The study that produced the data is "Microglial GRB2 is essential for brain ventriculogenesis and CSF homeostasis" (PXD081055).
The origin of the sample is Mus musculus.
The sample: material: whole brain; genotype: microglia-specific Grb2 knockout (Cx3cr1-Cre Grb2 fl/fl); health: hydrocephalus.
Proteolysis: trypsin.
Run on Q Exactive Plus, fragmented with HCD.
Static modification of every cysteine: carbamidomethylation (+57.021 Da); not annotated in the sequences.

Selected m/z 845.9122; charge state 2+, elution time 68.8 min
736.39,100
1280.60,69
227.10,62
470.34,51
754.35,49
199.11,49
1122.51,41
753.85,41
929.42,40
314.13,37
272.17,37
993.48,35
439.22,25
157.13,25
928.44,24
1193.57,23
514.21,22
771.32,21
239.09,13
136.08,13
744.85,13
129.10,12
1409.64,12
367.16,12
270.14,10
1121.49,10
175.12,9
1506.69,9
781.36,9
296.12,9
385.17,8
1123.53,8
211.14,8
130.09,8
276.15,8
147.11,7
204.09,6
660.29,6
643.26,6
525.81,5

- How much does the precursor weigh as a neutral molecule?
  A neutral mass of 1689.810 Da follows from (m/z − 1.00728) × 2.

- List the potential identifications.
  ALPESAEEQPSLYEK (secure, 99%)

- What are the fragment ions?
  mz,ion
147.11,y1
276.15,y2
439.22,y3
736.39,y6
993.48,y8
1193.57,y10
1280.60,y11
1409.64,y12
1506.69,y13
753.85,y13(2+)
129.10,y1-18
130.09,y1-17
744.85,y13-18(2+)
157.13,a2
199.11,internal PE-28
211.14,internal LP
227.10,internal PE
296.12,internal PES-18
314.13,internal PES
385.17,internal PESA
514.21,internal PESAE
643.26,internal PESAEE
136.08,Y immonium
754.35,y13(2+) iso1

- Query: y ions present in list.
  y1, y2, y3, y6, y8, y10, y11, y12 and y13.

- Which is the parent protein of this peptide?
  Novel acetylcholine receptor chaperone (Tmem35a, Q9D328), residues 144 to 158.